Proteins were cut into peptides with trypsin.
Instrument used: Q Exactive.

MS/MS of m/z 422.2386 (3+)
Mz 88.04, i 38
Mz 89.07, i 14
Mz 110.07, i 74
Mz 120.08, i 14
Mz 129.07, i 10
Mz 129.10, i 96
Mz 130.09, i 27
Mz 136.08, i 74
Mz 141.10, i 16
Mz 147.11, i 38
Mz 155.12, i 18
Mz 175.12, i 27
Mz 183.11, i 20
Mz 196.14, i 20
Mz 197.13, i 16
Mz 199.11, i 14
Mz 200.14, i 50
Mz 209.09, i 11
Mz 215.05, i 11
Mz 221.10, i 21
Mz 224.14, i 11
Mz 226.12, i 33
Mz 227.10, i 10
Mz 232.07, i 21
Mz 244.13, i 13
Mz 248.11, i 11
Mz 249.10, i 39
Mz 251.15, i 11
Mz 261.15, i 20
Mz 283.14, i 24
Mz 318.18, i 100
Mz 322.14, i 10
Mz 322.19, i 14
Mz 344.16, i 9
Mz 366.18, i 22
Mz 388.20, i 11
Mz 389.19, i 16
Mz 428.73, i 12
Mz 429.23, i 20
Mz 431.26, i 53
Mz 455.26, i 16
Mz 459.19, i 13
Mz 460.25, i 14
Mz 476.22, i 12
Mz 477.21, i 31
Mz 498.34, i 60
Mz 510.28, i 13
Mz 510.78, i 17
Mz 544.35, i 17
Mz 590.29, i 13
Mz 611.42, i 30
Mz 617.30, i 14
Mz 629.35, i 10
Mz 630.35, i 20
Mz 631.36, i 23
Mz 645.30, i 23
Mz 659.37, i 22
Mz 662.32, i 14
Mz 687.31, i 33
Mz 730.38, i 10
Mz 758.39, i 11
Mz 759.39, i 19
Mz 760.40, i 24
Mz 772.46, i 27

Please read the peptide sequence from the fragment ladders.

The precursor ion at m/z 422.2386 carries charge 3+, so its neutral mass is 1263.694 Da.

y-ion ladder, read starting at the C-terminus, from H2O plus a proton (19.018):
y1 147.11: +128.09 = K
y2 261.15: +114.04 = N
y3 318.18: +57.03 = G
y4 431.26: +113.08 = L/I
y5 544.35: +113.09 = L/I
y6 659.37: +115.02 = D
y7 772.46: +113.09 = L/I
Taking the last y ion from MH+ leaves 492.24 = residues left unassigned

Combined: (492.24 Da)LDLLGNK. These steps give only the mass of each gap. Mass does not tell L from I, so L stands for either.

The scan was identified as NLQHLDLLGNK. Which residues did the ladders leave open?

The gap of 492.24 is NLQH, calculated 492.244.
Whole peptide: calculated 1263.694 Da, measured 1263.694.

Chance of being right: 99%
Assignments: 318.18 -> y3, 129.10 -> y1-H2O, 110.07 -> immonium H, 431.26 -> y4, 200.14 -> a2, 147.11 -> y1, 88.04 -> immonium D, 772.46 -> y7, 130.09 -> y1-NH3, 659.37 -> y6, 366.18 -> internal-HLD, 261.15 -> y2, 510.78 -> y9-NH3^2, 544.35 -> y5, 455.26 -> y8^2, 510.28 -> y9-H2O^2, 244.13 -> y2-NH3, 476.22 -> b4-NH3